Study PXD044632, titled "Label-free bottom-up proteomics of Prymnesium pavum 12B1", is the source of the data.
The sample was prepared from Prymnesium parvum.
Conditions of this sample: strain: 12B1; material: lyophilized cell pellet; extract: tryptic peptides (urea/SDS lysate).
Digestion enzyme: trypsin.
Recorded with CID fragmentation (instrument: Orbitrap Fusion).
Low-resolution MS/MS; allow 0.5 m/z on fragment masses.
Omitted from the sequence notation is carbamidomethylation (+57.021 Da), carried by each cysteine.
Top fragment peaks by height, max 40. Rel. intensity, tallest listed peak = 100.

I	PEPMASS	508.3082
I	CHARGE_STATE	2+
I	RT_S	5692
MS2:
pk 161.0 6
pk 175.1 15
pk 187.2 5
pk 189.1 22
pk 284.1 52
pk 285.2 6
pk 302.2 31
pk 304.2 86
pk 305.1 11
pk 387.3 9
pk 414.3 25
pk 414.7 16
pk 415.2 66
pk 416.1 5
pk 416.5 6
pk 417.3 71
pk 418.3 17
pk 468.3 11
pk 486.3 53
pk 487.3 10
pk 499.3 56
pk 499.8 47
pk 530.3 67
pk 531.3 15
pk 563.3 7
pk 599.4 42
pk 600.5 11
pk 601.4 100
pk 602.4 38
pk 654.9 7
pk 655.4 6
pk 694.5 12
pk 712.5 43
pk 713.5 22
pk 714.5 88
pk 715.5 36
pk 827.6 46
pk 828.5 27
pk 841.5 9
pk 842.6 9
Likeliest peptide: STIIALLER (prob. 99%)
Calculated mass: 1014.6073 Da
Precursor error: -5.4 ppm
Matched intensity: 90%
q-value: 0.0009
Source protein: Bile salt export pump (AB1Y20_022868, A0AB34JDX3)
Taxon: Prymnesium parvum
Residues the ladder does not order: S1-T2
Fragment ions: a2 161.0 | y1 175.1 | b2 189.1 | b3-H2O 284.1 | b3 302.2 | y2 304.2 | a4 387.3 | y7^2 414.3 | b4 415.2 | b4+i 416.1 | y3 417.3 | y3+i 418.3 | b5-H2O 468.3 | b5 486.3 | b5+i 487.3 | p-H2O^2 499.3 | y4 530.3 | y4+i 531.3 | b6 599.4 | b6+i 600.5 | y5 601.4 | y5+i 602.4 | b7-H2O 694.5 | b7 712.5 | b7+i 713.5 | y6 714.5 | y6+i 715.5 | y7 827.6 | y7+i 828.5 | b8 841.5